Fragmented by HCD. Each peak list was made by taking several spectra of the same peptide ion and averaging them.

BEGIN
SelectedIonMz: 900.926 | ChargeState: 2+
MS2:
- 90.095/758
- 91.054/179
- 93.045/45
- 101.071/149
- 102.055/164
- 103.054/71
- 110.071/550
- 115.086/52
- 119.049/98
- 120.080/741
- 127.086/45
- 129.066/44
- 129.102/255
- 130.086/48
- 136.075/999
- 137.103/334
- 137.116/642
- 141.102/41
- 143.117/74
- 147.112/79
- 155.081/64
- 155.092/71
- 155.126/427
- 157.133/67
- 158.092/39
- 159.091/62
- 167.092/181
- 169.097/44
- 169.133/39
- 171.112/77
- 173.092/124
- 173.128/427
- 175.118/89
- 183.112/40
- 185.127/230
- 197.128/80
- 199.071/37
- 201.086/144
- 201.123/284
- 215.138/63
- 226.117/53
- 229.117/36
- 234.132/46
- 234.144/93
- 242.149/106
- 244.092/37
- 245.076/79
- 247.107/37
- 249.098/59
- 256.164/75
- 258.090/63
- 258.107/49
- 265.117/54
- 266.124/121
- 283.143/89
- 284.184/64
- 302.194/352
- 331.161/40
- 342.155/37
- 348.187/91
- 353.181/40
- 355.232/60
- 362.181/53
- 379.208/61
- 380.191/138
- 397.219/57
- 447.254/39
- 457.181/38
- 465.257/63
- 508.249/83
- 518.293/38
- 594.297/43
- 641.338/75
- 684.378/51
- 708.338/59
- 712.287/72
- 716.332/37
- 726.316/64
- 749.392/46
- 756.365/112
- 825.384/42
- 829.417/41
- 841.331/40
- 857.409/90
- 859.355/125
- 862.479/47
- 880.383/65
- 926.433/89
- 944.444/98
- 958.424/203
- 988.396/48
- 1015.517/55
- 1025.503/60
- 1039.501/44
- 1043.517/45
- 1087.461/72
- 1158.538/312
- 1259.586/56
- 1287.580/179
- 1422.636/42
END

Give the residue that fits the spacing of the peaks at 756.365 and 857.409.
The interval measures 101.044 and matches threonine (T), residue mass 101.048.

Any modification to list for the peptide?
Yes, this peptide has carbamidomethylation on H5 and carbamidomethylation on E11.

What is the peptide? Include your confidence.
TVVFH[+57.0215]DTSVDE[+57.0215]YFK
Match confidence: high

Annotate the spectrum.
136.075 immonium Y
120.080 immonium F
110.071 immonium H
173.128 a2
1158.538 b10
201.123 b2
129.102 y1-H2O
756.365 b6
944.444 b8
857.409 b7
926.433 b8-H2O
147.112 y1
641.338 b5
1025.503 b9-H2O
1015.517 a9
130.086 y1-NH3
1043.517 b9
829.417 a7
183.112 b2-H2O
447.254 b4
457.181 internal-FH[+57.0215]D

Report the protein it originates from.
Large ribosomal subunit protein bL31B (ykgM, P0A7N1), residues 11 to 24.

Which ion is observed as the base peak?
Peak at m/z 136.075, assigned immonium Y: the immonium ion of tyrosine.

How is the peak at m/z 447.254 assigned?
The annotation at m/z 447.254 is b4, which stands for the first 4 residues (TVVF), charge 1+.